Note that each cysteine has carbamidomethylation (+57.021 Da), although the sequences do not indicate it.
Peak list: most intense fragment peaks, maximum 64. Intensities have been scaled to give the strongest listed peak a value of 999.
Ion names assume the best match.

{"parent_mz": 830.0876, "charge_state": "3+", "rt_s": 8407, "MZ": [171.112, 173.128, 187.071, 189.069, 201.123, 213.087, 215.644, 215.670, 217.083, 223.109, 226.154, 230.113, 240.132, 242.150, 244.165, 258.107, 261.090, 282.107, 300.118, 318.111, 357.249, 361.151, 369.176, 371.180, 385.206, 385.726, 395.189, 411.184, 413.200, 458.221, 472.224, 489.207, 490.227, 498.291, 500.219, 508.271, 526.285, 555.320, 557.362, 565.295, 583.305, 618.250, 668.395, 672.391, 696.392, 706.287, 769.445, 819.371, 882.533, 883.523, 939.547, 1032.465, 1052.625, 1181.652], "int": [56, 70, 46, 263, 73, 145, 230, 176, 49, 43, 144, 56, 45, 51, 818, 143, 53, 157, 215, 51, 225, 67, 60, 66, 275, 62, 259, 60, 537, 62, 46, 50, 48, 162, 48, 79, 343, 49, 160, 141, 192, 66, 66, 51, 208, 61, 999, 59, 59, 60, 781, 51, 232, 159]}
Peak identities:
ion	m/z
internal-LG	171.112
internal-SL-CO	173.128
b2+	189.069
internal-SL	201.123
internal-PD	213.087
internal-ES	217.083
y2-H2O+	226.154
internal-QE-CO	230.113
internal-LQ	242.150
y2+	244.165
internal-QE	258.107
internal-ME	261.090
internal-PDS-H2O	282.107
internal-PDS	300.118
b3+	318.111
y3+	357.249
internal-ICS	361.151
internal-LPDS	413.200
internal-SLQE	458.221
b5-H2O+	500.219
internal-PDSII	526.285
y5+	557.362
y6+	672.391
b7+	706.287
y7+	769.445
b8+	819.371
y8+	882.533
y9+	939.547
y10+	1052.625
Top hit: GMESLGMICSLQELGLPDSIIPK (prob. 0.99)
Molecular formula: C107H182N26O35S3
Precursor error: -0.5 ppm
Cleavages seen: 12 of 22
Source protein: Phenylalanine--tRNA ligase beta subunit (pheT, Q8CWX2)
Residues: 111-133
Protein's organism: Streptococcus mutans
Neutral mass: 2487.241 Da

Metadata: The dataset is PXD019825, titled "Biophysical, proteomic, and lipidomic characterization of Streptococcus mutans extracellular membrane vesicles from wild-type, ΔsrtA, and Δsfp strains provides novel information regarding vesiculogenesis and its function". Sample origin: Streptococcus mutans serotype C. Streptococcus mutans wild type and deletion mutants of sortase A and the 4'-phosphopantetheinyl transferase Sfp were compared. These runs are the proteomes of cytoplasmic membrane preparations from each strain. The design tests how the gene deletions change the membrane proteome. The sample: material: cytoplasmic membrane; medium: Terleckyj defined medium; genotype: srtA deletion. Protein cleavage by trypsin. Measured on Q Exactive HF.